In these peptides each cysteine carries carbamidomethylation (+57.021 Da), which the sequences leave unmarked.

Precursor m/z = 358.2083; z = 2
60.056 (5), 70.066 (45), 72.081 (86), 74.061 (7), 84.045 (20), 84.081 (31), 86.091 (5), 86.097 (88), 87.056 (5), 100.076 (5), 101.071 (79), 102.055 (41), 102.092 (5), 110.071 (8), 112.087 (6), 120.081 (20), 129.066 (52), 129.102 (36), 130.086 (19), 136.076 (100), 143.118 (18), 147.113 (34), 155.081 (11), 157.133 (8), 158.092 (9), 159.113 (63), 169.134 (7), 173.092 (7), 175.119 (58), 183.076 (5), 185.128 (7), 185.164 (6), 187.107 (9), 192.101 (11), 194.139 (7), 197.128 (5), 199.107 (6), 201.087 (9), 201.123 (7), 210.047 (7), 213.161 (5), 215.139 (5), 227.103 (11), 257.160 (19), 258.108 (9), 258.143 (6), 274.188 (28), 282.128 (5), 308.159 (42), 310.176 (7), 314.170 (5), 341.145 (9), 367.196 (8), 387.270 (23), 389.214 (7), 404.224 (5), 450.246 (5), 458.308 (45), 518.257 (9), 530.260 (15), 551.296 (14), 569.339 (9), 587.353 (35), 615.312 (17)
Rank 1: GAEAIVR - 98%
Molecular formula: C30H54N10O10
Theoretical neutral mass: 714.4024 Da
Precursor error: -0.5 ppm
Backbone bonds with an ion: 5 of 6
Organism: Caenorhabditis elegans
Residues the ladder does not order: G1-A2
Peak identities: 86.097: imm(L/I); 72.081: imm(V); 101.071: a2; 175.119: y1; 129.066: b2; 458.308: y4; 102.055: imm(E); 587.353: y5; 274.188: y2; 387.270: y3; 84.045: imm(E-H2O); 257.160: y2-NH3; 201.087: internal AE; 158.092: y1-NH3; 258.108: b3; 569.339: y5-H2O; 157.133: internal AI-CO; 173.092: internal AE-CO; 185.128: internal AI; 185.164: internal IV-CO; 112.087: imm(R-NH3); 183.076: internal AE-H2O; 213.161: internal IV; 314.170: internal EAI

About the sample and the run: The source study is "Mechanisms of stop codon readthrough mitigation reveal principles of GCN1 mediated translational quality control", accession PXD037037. The study covers Caenorhabditis elegans and Homo sapiens. The protease used was trypsin. Fragmentation: HCD; instrument: Q Exactive HF.